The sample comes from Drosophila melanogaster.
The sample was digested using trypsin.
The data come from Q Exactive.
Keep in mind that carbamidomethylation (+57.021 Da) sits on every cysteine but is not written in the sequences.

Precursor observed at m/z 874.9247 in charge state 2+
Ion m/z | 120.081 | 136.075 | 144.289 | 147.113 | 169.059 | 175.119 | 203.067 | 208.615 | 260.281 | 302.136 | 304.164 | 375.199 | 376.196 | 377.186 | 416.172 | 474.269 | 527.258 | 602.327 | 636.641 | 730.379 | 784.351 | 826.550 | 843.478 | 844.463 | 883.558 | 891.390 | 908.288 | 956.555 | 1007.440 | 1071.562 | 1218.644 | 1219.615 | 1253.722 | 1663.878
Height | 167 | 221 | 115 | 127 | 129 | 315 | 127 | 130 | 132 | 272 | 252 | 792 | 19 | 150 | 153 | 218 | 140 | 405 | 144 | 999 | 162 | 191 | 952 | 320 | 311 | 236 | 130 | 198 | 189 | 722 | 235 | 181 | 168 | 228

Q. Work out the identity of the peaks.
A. 175.119 = y1 +R, 304.164 = y2 +E, 375.199 = y3 +A, 474.269 = y4 +V, 602.327 = y5 +Q, 730.379 = y6 +Q, 843.478 = y7 +I, 956.555 = y8 +I, 1218.644 = y10 +FD, 203.067 = b2 +SD, 302.136 = b3 +V, 416.172 = b4 +N, 120.081 = Imm-F

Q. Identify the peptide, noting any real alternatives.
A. SDVNDFDIIQQVAER
Confidence: very high, 99%
Could also be: none in contention

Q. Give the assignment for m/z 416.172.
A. What appears at m/z 416.172 is b4, namely the first 4 residues (SDVN), charge 1+.

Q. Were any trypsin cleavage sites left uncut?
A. Missed cleavages: none.